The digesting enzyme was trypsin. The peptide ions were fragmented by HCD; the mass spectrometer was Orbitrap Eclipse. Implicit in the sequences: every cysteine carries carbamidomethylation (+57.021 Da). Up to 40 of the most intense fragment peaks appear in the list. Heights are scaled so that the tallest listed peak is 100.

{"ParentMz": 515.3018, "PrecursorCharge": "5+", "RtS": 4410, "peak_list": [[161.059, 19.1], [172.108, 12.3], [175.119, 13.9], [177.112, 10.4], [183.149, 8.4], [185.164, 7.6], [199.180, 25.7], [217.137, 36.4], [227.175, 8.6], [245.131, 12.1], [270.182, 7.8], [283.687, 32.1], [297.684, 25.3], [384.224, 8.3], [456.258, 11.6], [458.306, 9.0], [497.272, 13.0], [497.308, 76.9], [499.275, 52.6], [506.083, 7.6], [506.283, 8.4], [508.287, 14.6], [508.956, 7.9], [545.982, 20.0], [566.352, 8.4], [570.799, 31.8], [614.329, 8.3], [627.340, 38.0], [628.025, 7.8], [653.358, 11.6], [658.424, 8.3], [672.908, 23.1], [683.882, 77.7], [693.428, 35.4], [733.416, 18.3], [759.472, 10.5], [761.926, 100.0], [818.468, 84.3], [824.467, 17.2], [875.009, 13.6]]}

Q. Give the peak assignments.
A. 761.926 [y13++], 818.468 [y14++], 683.882 [y11++], 497.308 [b5], 627.340 [y10++], 217.137 [int. MI-CO], 693.428 [b7], 570.799 [y9++], 199.180 [int. IL-CO], 297.684 [b6++], 545.982 [y14+++], 733.416 [y12++], 824.467 [b8], 508.287 [y13+++], 175.119 [y1], 875.009 [y15++], 245.131 [int. MI], 456.258 [y11+++], 227.175 [int. IL], 384.224 [b4], 270.182 [int. LGV]

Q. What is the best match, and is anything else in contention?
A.
1. SAKPIPVMILGVLIGRKSYSWTR, probability 99%

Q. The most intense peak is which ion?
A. Ion y13++ is the peak at m/z 761.926: the last 13 residues (GVLIGRKSYSWTR), charge 2+.

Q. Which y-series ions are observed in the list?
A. y1, y9, y10, y11, y12, y13, y14 and y15.

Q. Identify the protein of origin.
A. Solute carrier family 35 member B1 homolog (meigo, Q9VDD7), residues 117 to 139.

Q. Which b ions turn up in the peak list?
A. b4, b5, b6, b7 and b8.